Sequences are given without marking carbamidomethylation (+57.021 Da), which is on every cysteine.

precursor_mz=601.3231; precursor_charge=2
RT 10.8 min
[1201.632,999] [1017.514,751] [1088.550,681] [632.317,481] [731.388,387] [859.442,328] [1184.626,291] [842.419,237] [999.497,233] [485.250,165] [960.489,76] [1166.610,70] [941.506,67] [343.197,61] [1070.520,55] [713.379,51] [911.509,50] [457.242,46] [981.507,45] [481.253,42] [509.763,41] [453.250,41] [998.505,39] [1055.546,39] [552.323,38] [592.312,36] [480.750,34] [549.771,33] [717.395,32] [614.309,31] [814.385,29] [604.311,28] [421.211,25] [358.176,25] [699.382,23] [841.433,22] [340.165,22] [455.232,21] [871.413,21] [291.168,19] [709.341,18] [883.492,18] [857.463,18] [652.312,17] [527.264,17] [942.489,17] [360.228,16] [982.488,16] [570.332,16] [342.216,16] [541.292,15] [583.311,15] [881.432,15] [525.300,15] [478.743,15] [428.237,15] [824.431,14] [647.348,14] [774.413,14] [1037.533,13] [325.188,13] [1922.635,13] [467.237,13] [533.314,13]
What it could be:
* LAGTQVFGHSGK | firm, 99%
Modifications: none
Mass error: +5.4 ppm
Share of listed intensity explained: 82%
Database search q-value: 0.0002
Precursor neutral mass: 1200.632 Da
Residues whose order the peaks leave open: none
Assigned peaks:
291.168,y3+
325.188,b4-H2O+
343.197,b4+
358.176,internal AGTQ
421.211,y8-H2O++
453.250,b5-H2O+
467.237,y5-H2O+
480.750,y9++
485.250,y5+
552.323,b6-H2O+
570.332,b6+
592.312,precursor-H2O++
614.309,y6-H2O+
632.317,y6+
699.382,b7-H2O+
713.379,y7-H2O+
717.395,b7+
731.388,y7+
774.413,b8+
841.433,y8-H2O+
842.419,y8-NH3+
859.442,y8+
942.489,y9-H2O+
960.489,y9+
998.505,b10+
999.497,y10-H2O+
1017.514,y10+
1037.533,b11-H2O+
1055.546,b11+
1070.520,y11-H2O+
1088.550,y11+
1201.632,precursor+

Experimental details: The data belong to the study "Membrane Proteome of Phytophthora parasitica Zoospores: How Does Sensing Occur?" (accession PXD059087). Organism: Phytophthora nicotianae. Experimental condition: material: zoospore flagella membrane fraction; time: zoospore stage; medium: V8 liquid medium, then 2% water agar for 7 days, zoospores released in water; extract: membrane-enriched (Mem-PER), SDS-PAGE gel band in-gel tryptic digest. Cleavage enzyme: trypsin. Tandem mass spectra were obtained on timsTOF Pro.